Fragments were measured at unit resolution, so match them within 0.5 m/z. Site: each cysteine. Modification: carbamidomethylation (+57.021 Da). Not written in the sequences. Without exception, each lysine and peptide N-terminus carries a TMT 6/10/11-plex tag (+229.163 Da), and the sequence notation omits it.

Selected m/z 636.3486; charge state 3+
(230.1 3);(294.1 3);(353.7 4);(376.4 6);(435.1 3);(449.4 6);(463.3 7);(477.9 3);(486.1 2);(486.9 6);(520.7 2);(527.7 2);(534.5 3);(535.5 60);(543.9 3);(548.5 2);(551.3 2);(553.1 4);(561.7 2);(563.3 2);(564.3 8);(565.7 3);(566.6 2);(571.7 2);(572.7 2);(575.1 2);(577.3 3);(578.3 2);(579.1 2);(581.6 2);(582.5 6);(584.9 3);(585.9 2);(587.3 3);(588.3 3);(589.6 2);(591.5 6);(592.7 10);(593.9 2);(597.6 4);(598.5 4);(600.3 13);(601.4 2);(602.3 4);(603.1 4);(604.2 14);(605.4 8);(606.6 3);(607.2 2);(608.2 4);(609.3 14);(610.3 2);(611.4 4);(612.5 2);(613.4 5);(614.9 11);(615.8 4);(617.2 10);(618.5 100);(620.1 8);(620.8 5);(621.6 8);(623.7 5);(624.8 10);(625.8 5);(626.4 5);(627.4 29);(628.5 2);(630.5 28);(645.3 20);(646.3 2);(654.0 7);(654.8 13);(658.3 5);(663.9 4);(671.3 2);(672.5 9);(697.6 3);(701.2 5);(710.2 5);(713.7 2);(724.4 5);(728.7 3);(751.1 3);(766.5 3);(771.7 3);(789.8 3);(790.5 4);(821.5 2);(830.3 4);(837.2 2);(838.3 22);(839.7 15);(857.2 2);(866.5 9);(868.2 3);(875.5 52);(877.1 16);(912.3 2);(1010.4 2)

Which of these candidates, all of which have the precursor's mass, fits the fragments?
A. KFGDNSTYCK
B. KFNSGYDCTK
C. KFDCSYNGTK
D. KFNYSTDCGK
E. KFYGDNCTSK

E - KFYGDNCTSK.

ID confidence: firm, 99%
Identified fragments: y1+ 376.4, y2+ 463.3, b5++ 535.5, y3+ 564.3, b6++ 592.7, precursor-H2O+++ 630.5, b7++ 672.5, y4+ 724.4, y5+ 838.3, y7+ 1010.4